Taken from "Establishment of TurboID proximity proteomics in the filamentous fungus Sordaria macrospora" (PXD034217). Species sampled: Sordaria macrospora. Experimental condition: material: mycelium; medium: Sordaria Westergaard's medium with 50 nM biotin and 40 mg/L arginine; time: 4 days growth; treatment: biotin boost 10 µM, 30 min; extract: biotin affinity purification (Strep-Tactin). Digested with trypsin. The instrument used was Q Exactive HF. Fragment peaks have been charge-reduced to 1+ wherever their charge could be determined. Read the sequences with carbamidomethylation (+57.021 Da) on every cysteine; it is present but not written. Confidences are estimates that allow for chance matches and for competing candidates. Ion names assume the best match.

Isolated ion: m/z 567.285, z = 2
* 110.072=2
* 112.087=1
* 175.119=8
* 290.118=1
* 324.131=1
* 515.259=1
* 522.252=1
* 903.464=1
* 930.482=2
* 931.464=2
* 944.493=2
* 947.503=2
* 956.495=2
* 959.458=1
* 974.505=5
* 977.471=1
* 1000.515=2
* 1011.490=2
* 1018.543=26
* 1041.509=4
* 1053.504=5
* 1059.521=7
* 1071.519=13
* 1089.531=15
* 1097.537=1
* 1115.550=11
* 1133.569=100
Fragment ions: no assignments
Best candidate: no peptide assigned
Precursor neutral mass: 1132.555 Da